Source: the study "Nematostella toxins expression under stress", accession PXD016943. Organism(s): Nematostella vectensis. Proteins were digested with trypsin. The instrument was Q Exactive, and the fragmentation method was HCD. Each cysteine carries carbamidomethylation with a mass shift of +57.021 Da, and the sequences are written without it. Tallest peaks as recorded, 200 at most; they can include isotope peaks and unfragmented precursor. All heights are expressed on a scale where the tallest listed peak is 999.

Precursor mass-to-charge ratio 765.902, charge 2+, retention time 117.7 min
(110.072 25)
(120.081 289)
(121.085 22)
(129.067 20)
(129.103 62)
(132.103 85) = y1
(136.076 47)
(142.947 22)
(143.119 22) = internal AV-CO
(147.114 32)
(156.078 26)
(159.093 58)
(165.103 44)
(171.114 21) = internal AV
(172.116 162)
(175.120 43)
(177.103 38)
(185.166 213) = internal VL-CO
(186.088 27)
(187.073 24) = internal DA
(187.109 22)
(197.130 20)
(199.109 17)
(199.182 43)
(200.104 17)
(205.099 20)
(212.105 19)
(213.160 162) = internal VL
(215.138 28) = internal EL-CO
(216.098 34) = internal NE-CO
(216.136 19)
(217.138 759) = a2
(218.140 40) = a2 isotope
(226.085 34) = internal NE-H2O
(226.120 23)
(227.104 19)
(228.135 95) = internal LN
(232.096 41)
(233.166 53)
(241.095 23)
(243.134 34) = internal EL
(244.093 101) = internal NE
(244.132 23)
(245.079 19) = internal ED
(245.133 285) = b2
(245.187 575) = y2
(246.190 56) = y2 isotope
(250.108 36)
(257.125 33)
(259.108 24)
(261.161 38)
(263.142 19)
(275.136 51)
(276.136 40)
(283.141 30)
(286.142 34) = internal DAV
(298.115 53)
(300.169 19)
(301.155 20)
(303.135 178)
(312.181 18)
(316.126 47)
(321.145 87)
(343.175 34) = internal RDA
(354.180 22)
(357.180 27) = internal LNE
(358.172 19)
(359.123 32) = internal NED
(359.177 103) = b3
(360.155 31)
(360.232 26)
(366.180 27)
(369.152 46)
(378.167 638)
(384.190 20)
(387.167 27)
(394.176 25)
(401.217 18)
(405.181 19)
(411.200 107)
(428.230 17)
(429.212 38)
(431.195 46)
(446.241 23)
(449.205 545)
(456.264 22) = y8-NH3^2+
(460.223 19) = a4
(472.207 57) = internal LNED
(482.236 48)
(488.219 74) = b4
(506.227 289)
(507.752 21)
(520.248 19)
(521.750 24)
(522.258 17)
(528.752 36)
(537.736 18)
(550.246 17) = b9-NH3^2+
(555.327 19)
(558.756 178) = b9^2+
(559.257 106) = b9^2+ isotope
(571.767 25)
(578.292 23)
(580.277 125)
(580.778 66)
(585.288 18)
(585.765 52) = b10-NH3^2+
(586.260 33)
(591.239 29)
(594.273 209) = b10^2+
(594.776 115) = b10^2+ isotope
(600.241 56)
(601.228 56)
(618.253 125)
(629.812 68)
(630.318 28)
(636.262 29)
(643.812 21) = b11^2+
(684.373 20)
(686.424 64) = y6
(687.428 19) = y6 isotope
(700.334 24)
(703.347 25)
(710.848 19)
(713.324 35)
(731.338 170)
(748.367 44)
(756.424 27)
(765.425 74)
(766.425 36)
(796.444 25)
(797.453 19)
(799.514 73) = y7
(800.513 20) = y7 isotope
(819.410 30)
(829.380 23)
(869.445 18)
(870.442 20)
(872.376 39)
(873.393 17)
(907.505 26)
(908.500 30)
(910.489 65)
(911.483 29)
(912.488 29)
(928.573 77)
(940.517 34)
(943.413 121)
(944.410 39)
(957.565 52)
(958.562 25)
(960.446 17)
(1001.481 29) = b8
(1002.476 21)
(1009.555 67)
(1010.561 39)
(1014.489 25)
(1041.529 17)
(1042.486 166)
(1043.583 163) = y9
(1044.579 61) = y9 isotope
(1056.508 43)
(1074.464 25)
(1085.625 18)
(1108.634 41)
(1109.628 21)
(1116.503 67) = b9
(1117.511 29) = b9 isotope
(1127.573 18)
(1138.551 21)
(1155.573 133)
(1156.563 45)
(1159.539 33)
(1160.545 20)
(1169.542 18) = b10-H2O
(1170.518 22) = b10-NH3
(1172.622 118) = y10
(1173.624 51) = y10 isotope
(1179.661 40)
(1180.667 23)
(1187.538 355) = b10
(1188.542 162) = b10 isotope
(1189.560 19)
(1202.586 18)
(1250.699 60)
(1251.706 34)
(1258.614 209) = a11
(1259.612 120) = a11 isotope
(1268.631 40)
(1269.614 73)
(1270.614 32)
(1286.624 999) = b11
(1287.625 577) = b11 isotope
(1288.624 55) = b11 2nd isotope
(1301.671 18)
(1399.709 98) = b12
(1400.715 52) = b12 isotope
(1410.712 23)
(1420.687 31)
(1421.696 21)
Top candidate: MLNEDELRDAVLL, probability 99%
Molecular formula: C65H111N17O23S
Share of listed intensity explained: 49%
Backbone bonds with an ion: 10 of 12
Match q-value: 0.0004
Protein's organism: Nematostella vectensis
Peptide ends: one end was not made by the enzyme
Order taken from the database: M1-L2, D5-E6